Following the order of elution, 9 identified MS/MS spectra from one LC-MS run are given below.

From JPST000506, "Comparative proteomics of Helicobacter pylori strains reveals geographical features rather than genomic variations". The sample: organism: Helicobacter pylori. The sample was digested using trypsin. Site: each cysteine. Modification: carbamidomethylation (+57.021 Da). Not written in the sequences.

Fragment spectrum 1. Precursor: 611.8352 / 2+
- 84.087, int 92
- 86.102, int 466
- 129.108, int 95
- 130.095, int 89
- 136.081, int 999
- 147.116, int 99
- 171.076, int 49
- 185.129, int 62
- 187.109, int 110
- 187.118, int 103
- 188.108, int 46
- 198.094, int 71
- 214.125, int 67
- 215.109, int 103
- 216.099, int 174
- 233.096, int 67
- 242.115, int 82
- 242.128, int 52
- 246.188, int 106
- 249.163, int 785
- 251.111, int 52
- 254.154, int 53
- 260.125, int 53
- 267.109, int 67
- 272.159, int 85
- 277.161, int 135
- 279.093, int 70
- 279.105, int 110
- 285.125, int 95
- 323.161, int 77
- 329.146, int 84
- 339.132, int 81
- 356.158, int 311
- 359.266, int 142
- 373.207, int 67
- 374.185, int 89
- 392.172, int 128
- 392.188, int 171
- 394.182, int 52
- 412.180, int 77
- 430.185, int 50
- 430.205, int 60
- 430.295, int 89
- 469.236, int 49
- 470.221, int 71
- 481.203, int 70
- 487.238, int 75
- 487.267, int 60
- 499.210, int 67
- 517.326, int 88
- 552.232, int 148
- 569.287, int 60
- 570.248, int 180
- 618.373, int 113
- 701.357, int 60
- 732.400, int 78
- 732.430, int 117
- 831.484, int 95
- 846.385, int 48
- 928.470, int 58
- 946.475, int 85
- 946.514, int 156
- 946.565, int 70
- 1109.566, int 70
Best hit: LYDVNTSALVK
Chance of being right: 99%
Elemental formula: C55H91N13O18
Calculated mass: 1221.6605 Da
Backbone bonds with an ion: 10 of 10
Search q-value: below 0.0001
Order taken from the database: none
Ion assignments: {"147.116": "y1", "246.188": "y2", "359.266": "y3", "430.295": "y4", "517.326": "y5", "618.373": "y6", "732.430": "y7", "831.484": "y8", "946.514": "y9", "1109.566": "y10", "277.161": "b2", "392.188": "b3", "374.185": "b3-H2O", "846.385": "b8-H2O", "249.163": "a2", "242.115": "internal TSA-H2O", "254.154": "internal SAL-H2O", "260.125": "internal TSA", "272.159": "internal SAL", "329.146": "internal DVN", "373.207": "internal TSAL", "430.185": "internal DVNT"}

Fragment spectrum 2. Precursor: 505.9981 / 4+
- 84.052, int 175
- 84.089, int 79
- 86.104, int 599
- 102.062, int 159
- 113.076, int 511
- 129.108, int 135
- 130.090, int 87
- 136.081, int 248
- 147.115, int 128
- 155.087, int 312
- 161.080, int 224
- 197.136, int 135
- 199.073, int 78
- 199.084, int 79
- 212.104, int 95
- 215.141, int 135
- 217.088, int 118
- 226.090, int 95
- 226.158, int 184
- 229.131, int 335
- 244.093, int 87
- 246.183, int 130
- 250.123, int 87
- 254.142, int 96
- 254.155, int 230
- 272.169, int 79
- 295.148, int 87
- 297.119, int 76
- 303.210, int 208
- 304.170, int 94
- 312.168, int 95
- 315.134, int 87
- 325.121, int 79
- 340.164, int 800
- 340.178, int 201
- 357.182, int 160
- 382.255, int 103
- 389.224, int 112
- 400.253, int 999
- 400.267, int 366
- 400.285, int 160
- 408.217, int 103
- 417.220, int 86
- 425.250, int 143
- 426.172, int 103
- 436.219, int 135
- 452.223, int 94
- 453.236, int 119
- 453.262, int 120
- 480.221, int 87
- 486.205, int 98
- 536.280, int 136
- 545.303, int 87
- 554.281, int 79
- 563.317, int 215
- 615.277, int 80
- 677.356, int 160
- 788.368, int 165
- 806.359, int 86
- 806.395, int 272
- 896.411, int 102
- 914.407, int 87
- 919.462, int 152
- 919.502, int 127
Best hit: GMPGGQITGSSEIENYPGVK
Chance of being right: 90%
Elemental formula: C86H137N23O31S
Calculated mass: 2019.9572 Da
Backbone bonds with an ion: 8 of 19
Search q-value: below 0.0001
Order taken from the database: G1-E12
Ion assignments: {"147.115": "y1", "246.183": "y2", "303.210": "y3", "400.253": "y4", "563.317": "y5", "677.356": "y6", "806.395": "y7", "919.502": "y8", "130.090": "y1-NH3", "788.368": "y7-H2O", "325.121": "b4-H2O", "161.080": "a2", "212.104": "internal PGG", "254.155": "internal PGV", "340.164": "internal PGGQ", "357.182": "internal IEN", "417.220": "internal YPGV"}

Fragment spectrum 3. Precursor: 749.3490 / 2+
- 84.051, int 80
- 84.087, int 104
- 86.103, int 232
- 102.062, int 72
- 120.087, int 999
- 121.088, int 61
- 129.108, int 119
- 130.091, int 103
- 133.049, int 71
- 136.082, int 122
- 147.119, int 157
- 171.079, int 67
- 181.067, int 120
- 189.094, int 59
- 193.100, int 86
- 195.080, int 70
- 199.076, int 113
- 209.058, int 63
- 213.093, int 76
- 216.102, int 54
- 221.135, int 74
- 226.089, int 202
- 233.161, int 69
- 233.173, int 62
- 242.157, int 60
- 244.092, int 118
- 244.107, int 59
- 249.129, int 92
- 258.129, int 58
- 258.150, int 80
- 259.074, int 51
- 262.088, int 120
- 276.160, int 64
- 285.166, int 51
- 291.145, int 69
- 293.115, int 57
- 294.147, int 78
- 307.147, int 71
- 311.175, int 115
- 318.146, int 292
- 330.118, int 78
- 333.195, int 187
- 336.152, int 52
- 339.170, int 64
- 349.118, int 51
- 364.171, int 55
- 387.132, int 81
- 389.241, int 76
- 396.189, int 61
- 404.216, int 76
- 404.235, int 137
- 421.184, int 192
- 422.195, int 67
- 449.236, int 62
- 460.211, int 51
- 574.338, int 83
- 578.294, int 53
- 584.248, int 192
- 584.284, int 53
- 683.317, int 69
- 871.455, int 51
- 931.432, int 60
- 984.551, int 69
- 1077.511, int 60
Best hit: ENLGYEM[Oxidation]AGIAWK
Chance of being right: 90%
Elemental formula: C67H100N16O21S
Calculated mass: 1496.6970 Da
Backbone bonds with an ion: 4 of 12
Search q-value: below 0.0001
Order taken from the database: E1-N2, L3-A8, G9-I10, W12-K13
Ion assignments: {"333.195": "y2", "404.235": "y3", "574.338": "y5", "244.092": "b2", "130.091": "y1-NH3", "226.089": "b2-H2O", "339.170": "b3-H2O", "396.189": "b4-H2O", "216.102": "a2"}

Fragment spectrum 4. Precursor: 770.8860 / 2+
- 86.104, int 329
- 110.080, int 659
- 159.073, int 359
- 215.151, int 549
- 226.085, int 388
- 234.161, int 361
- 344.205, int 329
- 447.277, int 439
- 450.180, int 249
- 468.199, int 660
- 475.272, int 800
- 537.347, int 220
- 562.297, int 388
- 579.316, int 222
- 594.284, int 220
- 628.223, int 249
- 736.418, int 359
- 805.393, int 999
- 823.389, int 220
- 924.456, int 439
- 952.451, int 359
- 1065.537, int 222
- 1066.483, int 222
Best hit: [Gln->pyro-Glu]-QIIHSQDFLNQSK
Chance of being right: 90%
Elemental formula: C68H105N19O22
Calculated mass: 1539.7682 Da
Backbone bonds with an ion: 5 of 12
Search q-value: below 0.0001
Order taken from the database: Q1-H4, Q6-D7, N10-K13
Ion assignments: {"736.418": "y6", "1066.483": "y9", "475.272": "b4", "562.297": "b5", "805.393": "b7", "952.451": "b8", "1065.537": "b9", "344.205": "y3-H2O", "468.199": "b8-NH3 2+", "447.277": "a4", "924.456": "a8"}

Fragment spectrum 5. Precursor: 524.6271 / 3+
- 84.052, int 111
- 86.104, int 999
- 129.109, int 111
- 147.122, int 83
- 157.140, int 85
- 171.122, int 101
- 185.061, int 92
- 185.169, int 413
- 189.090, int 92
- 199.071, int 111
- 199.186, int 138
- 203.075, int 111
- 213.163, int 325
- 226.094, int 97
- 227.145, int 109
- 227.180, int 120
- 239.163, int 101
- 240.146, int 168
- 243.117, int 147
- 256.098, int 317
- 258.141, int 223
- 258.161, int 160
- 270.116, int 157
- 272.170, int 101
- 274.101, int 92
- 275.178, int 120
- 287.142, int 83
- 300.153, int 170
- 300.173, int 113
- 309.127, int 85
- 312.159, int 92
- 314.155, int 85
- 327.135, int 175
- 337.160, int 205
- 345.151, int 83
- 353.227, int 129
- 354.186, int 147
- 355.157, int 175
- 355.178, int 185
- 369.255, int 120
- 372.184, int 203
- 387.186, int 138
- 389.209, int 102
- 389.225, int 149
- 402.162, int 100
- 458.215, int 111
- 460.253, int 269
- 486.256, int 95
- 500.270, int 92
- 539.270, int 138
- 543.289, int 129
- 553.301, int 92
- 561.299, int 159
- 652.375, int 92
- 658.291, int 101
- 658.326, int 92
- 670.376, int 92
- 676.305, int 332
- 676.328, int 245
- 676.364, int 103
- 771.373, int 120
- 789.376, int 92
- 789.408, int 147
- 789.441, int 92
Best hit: VILADGTLLDTANQK
Chance of being right: 99%
Elemental formula: C68H118N18O24
Calculated mass: 1570.8566 Da
Backbone bonds with an ion: 7 of 14
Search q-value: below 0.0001
Order taken from the database: V1-I2, L3-T7, N13-K15
Ion assignments: {"389.209": "y3", "460.253": "y4", "561.299": "y5", "676.328": "y6", "789.408": "y7", "213.163": "b2", "670.376": "b7", "258.141": "y2-NH3", "372.184": "y3-NH3", "543.289": "y5-H2O", "658.326": "y6-H2O", "652.375": "b7-H2O", "185.169": "a2", "274.101": "internal DGT", "300.153": "internal LAD", "387.186": "internal DGTL", "402.162": "internal DTAN"}

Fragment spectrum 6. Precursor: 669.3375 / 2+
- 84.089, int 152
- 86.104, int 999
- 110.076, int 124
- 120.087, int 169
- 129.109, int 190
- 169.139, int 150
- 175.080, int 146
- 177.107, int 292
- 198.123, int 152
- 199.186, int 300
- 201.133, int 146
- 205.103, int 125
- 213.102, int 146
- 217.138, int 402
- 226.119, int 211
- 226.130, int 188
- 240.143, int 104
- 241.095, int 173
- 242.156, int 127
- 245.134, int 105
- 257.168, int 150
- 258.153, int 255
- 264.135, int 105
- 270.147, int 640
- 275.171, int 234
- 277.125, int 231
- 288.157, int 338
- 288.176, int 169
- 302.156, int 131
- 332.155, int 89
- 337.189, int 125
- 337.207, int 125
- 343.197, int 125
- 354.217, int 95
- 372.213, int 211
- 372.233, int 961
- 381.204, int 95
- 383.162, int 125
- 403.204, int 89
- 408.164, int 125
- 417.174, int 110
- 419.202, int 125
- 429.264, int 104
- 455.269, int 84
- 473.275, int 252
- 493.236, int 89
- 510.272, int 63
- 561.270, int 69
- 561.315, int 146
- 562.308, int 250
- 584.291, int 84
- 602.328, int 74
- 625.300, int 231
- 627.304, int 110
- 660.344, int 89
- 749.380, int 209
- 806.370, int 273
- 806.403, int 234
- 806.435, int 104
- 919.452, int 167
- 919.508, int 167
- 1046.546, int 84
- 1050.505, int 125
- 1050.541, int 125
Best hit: SSLMLGFETPQK
Chance of being right: 99%
Elemental formula: C59H96N14O19S
Calculated mass: 1336.6697 Da
Backbone bonds with an ion: 8 of 11
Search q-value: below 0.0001
Order taken from the database: S1-L3, Q11-K12
Ion assignments: {"275.171": "y2", "372.233": "y3", "473.275": "y4", "602.328": "y5", "749.380": "y6", "806.403": "y7", "919.508": "y8", "1050.541": "y9", "288.157": "b3", "419.202": "b4", "257.168": "y2-H2O", "258.153": "y2-NH3", "354.217": "y3-H2O", "455.269": "y4-H2O", "584.291": "y5-H2O", "270.147": "b3-H2O", "660.344": "precursor-H2O 2+", "302.156": "internal MLG"}

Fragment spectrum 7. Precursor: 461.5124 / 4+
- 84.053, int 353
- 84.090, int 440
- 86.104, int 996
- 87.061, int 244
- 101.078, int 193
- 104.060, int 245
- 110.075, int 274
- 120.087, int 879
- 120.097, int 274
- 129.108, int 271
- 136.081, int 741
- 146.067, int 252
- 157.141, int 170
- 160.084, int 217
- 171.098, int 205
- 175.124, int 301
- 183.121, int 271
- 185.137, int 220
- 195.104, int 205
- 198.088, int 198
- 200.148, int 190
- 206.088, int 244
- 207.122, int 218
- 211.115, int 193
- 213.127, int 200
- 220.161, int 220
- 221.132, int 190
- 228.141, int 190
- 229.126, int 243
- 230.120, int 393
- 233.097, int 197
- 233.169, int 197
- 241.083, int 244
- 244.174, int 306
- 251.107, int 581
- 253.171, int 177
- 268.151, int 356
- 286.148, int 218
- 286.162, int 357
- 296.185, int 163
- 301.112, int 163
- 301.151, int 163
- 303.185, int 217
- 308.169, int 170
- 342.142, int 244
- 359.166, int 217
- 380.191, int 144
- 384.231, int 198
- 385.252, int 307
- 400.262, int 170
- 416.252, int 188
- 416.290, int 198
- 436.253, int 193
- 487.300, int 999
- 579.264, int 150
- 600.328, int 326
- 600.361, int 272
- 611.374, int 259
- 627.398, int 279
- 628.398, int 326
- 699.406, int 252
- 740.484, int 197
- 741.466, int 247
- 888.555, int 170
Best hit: KLTQEVIDANMLAIQR
Chance of being right: 90%
Elemental formula: C79H139N23O25S
Calculated mass: 1842.0033 Da
Backbone bonds with an ion: 7 of 15
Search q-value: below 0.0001
Order taken from the database: K1-E5, I7-M11
Ion assignments: {"175.124": "y1", "303.185": "y2", "416.252": "y3", "487.300": "y4", "600.361": "y5", "600.328": "b5", "699.406": "b6", "286.148": "y2-NH3"}

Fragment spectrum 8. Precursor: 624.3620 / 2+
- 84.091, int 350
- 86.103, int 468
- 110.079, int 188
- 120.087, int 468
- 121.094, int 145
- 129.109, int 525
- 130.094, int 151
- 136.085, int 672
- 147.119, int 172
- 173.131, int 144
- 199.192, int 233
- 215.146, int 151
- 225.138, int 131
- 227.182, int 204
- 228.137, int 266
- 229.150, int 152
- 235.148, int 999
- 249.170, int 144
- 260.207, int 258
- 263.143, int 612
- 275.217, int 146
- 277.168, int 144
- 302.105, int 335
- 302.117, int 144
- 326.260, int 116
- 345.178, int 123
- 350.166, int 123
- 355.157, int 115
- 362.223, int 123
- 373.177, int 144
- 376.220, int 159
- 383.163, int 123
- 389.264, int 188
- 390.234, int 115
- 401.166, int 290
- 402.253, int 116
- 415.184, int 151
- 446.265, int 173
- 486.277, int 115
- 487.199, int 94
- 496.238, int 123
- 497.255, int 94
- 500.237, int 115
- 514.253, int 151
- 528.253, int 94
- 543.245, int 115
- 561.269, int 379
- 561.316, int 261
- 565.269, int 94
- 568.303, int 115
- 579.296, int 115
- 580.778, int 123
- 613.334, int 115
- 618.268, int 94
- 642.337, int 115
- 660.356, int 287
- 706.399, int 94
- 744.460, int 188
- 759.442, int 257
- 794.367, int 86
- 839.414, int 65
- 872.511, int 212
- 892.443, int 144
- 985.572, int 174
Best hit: VYLIVVDGEIK
Chance of being right: 99%
Elemental formula: C59H98N12O17
Calculated mass: 1246.7173 Da
Backbone bonds with an ion: 7 of 10
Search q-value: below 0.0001
Order taken from the database: V1-Y2, G8-E9, I10-K11
Ion assignments: {"260.207": "y2", "446.265": "y4", "561.269": "y5", "660.356": "y6", "759.442": "y7", "872.511": "y8", "985.572": "y9", "263.143": "b2", "376.220": "b3", "642.337": "y6-H2O", "235.148": "a2", "390.234": "internal YLI", "401.166": "internal VDGE", "415.184": "internal DGEI"}

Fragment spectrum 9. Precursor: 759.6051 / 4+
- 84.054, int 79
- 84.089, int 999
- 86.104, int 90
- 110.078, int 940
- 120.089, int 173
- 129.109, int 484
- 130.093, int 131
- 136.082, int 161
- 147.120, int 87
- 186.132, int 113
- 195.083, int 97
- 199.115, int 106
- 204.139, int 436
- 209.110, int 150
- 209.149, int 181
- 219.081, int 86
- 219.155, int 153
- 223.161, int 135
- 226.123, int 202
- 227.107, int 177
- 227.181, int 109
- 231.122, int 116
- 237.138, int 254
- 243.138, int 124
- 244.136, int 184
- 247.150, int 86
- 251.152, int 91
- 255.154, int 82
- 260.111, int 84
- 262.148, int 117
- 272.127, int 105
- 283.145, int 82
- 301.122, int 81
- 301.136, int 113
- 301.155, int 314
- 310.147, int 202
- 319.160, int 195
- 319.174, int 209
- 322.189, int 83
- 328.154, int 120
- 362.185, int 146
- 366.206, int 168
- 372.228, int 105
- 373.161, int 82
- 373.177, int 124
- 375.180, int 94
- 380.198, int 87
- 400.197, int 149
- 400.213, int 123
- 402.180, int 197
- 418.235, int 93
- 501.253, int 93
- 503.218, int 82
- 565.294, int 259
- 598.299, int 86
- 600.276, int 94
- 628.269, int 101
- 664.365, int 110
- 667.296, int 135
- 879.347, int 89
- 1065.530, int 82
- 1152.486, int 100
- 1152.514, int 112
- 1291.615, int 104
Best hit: KDMQFNDTTAHIEVNPETYHVFVDGK
Chance of being right: 90%
Elemental formula: C134H199N35O44S
Calculated mass: 3034.4131 Da
Backbone bonds with an ion: 12 of 25
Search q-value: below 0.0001
Order taken from the database: K1-D2, F5-D7, T8-A10, H11-N15, P16-E17, T18-H20, G25-K26
Ion assignments: {"204.139": "y2", "319.160": "y3", "418.235": "y4", "565.294": "y5", "283.145": "y5 2+", "664.365": "y6", "1065.530": "y9", "1291.615": "y11", "244.136": "b2", "375.180": "b3", "503.218": "b4", "879.347": "b7", "1152.486": "b10", "301.155": "y3-H2O", "400.213": "y4-H2O", "226.123": "b2-H2O", "227.107": "b2-NH3", "272.127": "internal VDG", "310.147": "internal TAH", "322.189": "internal AHI", "400.197": "internal YHV", "402.180": "internal TYH", "628.269": "internal PETYH"}